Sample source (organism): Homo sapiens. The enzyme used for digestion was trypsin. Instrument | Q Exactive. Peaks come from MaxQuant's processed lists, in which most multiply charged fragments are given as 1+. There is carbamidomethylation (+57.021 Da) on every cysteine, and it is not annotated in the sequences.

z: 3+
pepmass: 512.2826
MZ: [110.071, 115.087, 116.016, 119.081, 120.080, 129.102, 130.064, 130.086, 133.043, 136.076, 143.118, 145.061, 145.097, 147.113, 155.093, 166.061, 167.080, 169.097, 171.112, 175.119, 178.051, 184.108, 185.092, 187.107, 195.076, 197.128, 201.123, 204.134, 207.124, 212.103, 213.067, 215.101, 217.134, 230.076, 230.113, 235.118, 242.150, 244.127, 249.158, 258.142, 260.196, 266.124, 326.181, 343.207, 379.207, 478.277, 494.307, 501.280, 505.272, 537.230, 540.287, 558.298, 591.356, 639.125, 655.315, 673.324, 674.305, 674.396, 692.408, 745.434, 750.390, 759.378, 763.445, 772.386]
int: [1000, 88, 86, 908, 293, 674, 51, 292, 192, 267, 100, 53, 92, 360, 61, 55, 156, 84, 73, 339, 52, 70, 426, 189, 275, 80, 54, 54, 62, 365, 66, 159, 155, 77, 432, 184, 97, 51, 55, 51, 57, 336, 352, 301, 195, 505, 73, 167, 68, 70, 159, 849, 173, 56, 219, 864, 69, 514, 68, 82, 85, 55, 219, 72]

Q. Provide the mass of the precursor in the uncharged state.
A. Mass (neutral) 1533.826 Da, computed as (m/z − 1.00728) × 3.

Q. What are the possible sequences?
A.
1) HQLVLTAVDGGTPAR	0.99

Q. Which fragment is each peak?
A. imm H (110.07), y7 (673.32), y6 (558.30), b6-18 (674.40), b4 (478.28), y3-17 (326.18), y1 (175.12), b2 (266.12), y3 (343.21), b7 (763.45), y7-18 (655.32), b3 (379.21), internal VD-28 (187.11), b5 (591.36), y5 (501.28), internal VD (215.10), y6-18 (540.29), internal AV-28 (143.12), internal QL (242.15), internal PA (169.10), b7-18 (745.43), internal DGG (230.08), internal AV (171.11), y8 (772.39), b6 (692.41)

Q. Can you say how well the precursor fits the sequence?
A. m/z calculated: 512.2827. Resulting error: -0.2 ppm.

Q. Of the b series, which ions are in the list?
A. b2, b3, b4, b5, b6 and b7.

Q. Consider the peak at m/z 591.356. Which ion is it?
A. Assignment for m/z 591.356: b5, i.e. the first 5 residues (HQLVL), charge 1+.

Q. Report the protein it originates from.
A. Protocadherin gamma-C5 (PCDHGC5, Q9Y5F6), residues 208 to 222.